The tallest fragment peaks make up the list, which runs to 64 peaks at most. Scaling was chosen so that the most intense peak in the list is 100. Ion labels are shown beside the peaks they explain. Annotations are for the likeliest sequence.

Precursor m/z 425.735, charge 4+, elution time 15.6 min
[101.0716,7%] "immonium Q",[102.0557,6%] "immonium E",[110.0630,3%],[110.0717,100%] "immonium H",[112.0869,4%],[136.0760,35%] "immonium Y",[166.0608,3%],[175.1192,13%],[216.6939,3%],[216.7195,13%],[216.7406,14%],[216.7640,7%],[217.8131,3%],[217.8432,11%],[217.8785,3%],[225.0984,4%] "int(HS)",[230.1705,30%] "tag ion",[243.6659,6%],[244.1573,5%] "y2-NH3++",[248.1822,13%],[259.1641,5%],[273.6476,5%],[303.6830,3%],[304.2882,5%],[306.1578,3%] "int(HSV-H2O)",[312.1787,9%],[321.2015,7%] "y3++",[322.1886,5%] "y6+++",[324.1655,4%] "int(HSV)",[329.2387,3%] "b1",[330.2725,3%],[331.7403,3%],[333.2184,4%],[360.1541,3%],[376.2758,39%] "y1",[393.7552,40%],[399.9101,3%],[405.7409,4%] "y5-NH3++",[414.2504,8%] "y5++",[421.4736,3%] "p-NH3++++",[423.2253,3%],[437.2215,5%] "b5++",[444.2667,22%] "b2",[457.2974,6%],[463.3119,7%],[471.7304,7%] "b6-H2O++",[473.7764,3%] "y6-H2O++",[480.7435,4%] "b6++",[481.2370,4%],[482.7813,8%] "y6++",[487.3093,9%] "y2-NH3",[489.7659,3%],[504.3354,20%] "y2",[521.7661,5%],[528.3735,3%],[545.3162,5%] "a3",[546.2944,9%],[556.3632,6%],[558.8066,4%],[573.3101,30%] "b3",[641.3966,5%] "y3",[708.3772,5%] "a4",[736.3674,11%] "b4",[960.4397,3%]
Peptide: [TMT6plex]-VDEYHSVHQK[TMT6plex] - 99%
PTMs: a TMT 6/10/11-plex tag on the N-terminus and a TMT 6/10/11-plex tag on K10; Chemical formula: C70[13C]8H120N18[15N]2O22; Intensity explained: 63%; Source protein: BBSome complex member BBS2 (Bbs2, Q99MH9); Residues: 600-609; Residues the ladder does not order: none

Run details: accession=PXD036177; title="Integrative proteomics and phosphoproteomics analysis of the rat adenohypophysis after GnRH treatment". Sampled organism(s): Rattus norvegicus. Recorded for this sample: material: adenohypophysis; multiplexed conditions: negative control and GnRH (gonadorelin) treated. Enzymatic digestion was performed using trypsin. Instrument and fragmentation method: Q Exactive HF, HCD.